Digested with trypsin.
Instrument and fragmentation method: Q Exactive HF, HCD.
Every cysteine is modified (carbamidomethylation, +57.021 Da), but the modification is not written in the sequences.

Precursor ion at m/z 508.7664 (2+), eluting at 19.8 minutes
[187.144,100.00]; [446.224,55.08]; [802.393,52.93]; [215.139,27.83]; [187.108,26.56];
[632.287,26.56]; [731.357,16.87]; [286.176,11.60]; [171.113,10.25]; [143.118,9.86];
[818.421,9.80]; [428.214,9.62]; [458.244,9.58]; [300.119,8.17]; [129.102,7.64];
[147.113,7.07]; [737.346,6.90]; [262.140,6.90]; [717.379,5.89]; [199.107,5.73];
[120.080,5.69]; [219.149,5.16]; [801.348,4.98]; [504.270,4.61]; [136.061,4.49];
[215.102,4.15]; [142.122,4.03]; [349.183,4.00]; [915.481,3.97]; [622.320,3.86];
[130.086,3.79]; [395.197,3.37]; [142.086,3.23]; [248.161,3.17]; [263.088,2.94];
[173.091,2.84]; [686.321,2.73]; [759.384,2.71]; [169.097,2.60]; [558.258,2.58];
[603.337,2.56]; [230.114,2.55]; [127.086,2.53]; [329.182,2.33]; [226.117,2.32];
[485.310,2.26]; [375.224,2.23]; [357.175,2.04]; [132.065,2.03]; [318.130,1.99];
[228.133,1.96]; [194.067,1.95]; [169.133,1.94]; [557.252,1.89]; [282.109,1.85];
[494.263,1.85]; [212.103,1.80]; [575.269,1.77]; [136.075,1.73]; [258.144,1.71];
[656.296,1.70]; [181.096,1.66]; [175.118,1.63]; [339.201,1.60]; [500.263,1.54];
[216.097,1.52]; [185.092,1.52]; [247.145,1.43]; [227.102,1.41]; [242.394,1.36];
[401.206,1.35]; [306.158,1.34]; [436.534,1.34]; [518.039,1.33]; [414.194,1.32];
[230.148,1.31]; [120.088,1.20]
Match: TIAVGEPSDK, almost certain
PTMs: none
Calculated mass: 1015.5186 Da
Mass error: -0.3 ppm
Matched intensity: 69%
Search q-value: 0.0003
Neutral mass: 1015.518 Da
Labelled peaks: 129.102 [y1-H2O+] | 130.086 [y1-NH3+] | 143.118 [AV-CO internal] | 147.113 [y1+] | 171.113 [AV internal] | 185.092 [PS internal] | 187.144 [a2+] | 199.107 [EP-CO internal] | 215.139 [b2+] | 227.102 [EP internal] | 228.133 [AVG internal] | 262.140 [y2+] | 282.109 [PSD-H2O internal] | 286.176 [b3+] | 300.119 [PSD internal] | 357.175 [y7-H2O++] | 428.214 [y4-H2O+] | 446.224 [y4+] | 458.244 [y9++] | 557.252 [y5-H2O+] | 575.269 [y5+] | 632.287 [y6+] | 731.357 [y7+] | 802.393 [y8+] | 915.481 [y9+]